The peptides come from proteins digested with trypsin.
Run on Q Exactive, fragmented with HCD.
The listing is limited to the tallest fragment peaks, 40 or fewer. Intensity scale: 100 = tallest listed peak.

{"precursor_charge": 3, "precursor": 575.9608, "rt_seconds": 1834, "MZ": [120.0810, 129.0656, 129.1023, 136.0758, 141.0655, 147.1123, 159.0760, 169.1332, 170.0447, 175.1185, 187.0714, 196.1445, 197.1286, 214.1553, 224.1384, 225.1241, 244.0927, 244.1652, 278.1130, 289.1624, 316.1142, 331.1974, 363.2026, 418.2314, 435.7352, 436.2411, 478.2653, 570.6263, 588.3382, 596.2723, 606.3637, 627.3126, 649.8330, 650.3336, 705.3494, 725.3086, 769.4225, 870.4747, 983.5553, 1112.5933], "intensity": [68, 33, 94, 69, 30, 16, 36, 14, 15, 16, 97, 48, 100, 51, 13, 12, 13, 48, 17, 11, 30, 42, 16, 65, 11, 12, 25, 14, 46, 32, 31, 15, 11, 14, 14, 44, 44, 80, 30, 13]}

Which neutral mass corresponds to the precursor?
By the relation M = (m/z − 1.00728) × 3, M is 1724.861 Da.

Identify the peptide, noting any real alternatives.
1) QIGEGEEITYKFSPK | 0.99

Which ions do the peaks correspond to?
[(147.1123, "y1"), (244.1652, "y2"), (331.1974, "y3"), (478.2653, "y4"), (606.3637, "y5"), (769.4225, "y6"), (870.4747, "y7"), (435.7352, "y7^2"), (983.5553, "y8"), (1112.5933, "y9"), (649.8330, "y11^2"), (129.1023, "y1-H2O"), (705.3494, "y12-H2O^2"), (224.1384, "b2-H2O"), (225.1241, "b2-NH3"), (596.2723, "b6-H2O"), (725.3086, "b7-H2O"), (214.1553, "a2"), (159.0760, "internal GE-CO"), (187.0714, "internal GE"), (244.0927, "internal GEG"), (316.1142, "internal EGE"), (363.2026, "internal KFS"), (120.0810, "imm. F"), (136.0758, "imm. Y"), (436.2411, "y7^2 iso1"), (650.3336, "y11^2 iso1")]

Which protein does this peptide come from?
Lamin-B2 (lmnb2, A0A1S3KKC7), residues 469 to 483.

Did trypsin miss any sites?
No cut occurred after K11, so the count is 1.